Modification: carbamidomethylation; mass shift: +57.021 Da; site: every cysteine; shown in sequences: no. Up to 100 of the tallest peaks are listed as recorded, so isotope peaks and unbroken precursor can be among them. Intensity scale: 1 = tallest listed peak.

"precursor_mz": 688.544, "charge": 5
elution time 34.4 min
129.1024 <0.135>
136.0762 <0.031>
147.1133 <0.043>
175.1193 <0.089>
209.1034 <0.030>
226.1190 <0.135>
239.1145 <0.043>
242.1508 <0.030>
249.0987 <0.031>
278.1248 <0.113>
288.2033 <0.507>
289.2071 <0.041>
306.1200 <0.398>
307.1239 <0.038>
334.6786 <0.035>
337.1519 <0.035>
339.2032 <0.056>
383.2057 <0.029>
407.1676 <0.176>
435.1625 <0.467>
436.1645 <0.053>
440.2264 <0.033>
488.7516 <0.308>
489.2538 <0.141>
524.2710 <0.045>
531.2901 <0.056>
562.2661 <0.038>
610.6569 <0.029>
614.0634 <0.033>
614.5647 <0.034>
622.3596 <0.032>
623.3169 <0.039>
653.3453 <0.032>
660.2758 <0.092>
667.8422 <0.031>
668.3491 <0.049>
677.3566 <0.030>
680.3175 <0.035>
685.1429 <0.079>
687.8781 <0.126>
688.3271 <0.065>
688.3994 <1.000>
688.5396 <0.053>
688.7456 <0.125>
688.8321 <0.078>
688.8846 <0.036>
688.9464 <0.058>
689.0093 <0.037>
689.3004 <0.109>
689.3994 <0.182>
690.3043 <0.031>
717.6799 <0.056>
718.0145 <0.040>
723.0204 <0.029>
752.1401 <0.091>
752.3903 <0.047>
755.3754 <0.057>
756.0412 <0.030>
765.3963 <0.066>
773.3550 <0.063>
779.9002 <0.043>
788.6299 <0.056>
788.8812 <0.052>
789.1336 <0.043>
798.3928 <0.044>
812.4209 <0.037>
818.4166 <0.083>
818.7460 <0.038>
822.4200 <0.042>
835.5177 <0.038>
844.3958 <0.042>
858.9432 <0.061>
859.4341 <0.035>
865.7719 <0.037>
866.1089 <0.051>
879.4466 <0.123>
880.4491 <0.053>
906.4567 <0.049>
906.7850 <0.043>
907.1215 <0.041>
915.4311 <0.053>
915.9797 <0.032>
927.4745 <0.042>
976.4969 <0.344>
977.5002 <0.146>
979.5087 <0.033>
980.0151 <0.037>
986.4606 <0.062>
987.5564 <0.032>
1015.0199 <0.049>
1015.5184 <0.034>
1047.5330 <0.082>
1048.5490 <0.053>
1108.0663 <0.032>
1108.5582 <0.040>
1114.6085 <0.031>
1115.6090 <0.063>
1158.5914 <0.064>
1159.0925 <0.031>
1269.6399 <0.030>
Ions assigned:
mz,ion
175.1193,y1
288.2033,y2
531.2901,y4
668.3491,y5
334.6786,y5²⁺
765.3963,y6
383.2057,y6²⁺
822.4200,y7
879.4466,y8
440.2264,y8²⁺
976.4969,y9
488.7516,y9²⁺
1047.5330,y10
524.2710,y10²⁺
1108.0663,y21²⁺
1158.5914,y22²⁺
818.4166,y23³⁺
865.7719,y25³⁺
306.1200,b3
435.1625,b4
660.2758,b6
773.3550,b7
844.3958,b8
915.4311,b9
986.4606,b10
562.2661,b11²⁺
717.6799,b21³⁺
755.3754,b22³⁺
278.1248,a3
407.1676,a4
685.1429,prec-NH3⁵⁺
209.1034,int(AH)
226.1190,int(PQ)
239.1145,int(HT)
242.1508,int(QL)
339.2032,int(PQL)
289.2071,y2 isotope
307.1239,b3 isotope
436.1645,b4 isotope
489.2538,y9²⁺ isotope
718.0145,b21³⁺ isotope
818.7460,y23³⁺ isotope
866.1089,y25³⁺ isotope
880.4491,y8 isotope
977.5002,y9 isotope
1108.5582,y21²⁺ isotope
1159.0925,y22²⁺ isotope
Shortlist:
1. [-17.0265]-QGHEPQLAAAHTDGASERTPLLQAPGGPHQDLR | 0.99
Modifications: cyclisation to pyroglutamate on the N-terminus | Bond coverage: 20 of 32 | Protein match: V-type proton ATPase 116 kDa subunit a 3 (TCIRG1, Q13488) | Protein's organism: Homo sapiens

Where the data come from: Origin (species): Homo sapiens. Sample conditions: clinical group: histologically normal; time: adult; material: natural killer cells; extract: basic reversed-phase peptide fractionation; method: basic reversed-phase fractionation, LTQ Orbitrap Elite; fraction: 28. The protease here was trypsin. Fragmented by HCD.